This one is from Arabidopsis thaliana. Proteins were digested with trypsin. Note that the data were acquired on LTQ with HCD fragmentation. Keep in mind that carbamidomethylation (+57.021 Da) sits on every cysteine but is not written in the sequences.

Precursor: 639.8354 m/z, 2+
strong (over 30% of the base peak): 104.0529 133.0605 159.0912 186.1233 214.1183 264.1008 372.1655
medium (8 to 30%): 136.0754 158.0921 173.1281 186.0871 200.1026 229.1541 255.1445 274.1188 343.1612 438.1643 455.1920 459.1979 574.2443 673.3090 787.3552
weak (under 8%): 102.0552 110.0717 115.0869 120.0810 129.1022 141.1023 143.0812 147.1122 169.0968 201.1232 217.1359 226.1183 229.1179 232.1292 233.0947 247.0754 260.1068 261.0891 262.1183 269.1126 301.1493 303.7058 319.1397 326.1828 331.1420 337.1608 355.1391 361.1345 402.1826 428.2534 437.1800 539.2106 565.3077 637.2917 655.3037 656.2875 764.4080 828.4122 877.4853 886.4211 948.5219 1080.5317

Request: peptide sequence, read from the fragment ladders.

The precursor ion (m/z 639.8354, charge 2+) has a neutral mass of 1277.656 Da.

y ions in order from the C-terminus, measured from water plus a proton (19.018):
y1 133.0605: +114.0427 = N
y2 232.1292: +99.0687 = V
y4 428.2534: +196.1242 = a gap (could be P + V, in either order)
y5 565.3077: +137.0543 = H
y7 764.4080: +199.1003 = a gap (could be A + Q, in either order)
y8 877.4853: +113.0773 = L/I
y9 948.5219: +71.0366 = A
From the last y ion to the intact peptide (MH+): 330.14 = a gap, not read here

The b-ion series, read from the N-terminus, with a start of 1.007 (one proton):
b2 143.0812: +142.0739 = maybe A + A
b3 200.1026: +57.0214 = G
b4 331.1420: +131.0394 = M
b5 402.1826: +71.0406 = A

Sequence with mass gaps: [142.0739 Da]GMAL[199.1003 Da]H[196.1242 Da]VN. Read L as L or I.

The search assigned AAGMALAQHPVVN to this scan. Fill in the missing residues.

142.0739: AA, 142.074 by calculation
199.1003: AQ, 199.096 by calculation
196.1242: PV, 196.121 by calculation
The whole peptide comes to 1277.655 Da, against 1277.656 measured.

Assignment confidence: 99%
Annotation:
104.05: imm(M)
110.07: imm(H)
115.09: a(2)
133.06: y(1)
143.08: b(2)
200.10: b(3)
214.12: y(2)-H2O
232.13: y(2)
260.11: AGM internal
331.14: b(4)
337.16: AQH internal
402.18: b(5)
428.25: y(4)
565.31: y(5)
764.41: y(7)
877.49: y(8)
948.52: y(9)